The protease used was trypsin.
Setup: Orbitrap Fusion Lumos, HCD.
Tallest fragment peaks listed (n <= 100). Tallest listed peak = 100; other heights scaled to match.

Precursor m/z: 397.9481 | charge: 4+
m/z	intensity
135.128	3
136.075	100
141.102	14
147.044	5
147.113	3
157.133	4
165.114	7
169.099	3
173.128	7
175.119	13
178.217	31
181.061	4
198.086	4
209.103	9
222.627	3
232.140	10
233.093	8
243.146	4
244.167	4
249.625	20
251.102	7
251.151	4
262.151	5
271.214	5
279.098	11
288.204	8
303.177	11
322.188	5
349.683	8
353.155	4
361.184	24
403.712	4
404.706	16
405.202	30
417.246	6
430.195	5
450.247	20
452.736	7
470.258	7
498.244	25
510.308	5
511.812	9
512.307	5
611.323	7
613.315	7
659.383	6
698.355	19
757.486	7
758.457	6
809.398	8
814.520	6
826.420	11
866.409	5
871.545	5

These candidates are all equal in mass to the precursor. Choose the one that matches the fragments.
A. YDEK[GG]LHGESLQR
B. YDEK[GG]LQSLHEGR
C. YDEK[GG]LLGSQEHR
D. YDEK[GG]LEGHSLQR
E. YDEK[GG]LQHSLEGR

B, that is, YDEK[GG]LQSLHEGR.

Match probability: 99%
Explained peaks:
136.075	imm. Y
175.119	y1
232.140	y2
249.625	y4²⁺
251.102	a2
251.151	int LH
279.098	b2
349.683	y6²⁺
361.184	y3
404.706	y7-H2O²⁺
405.202	y7-NH3²⁺
470.258	y8²⁺
498.244	y4
611.323	y5
698.355	y6
809.398	y7-NH3
826.420	y7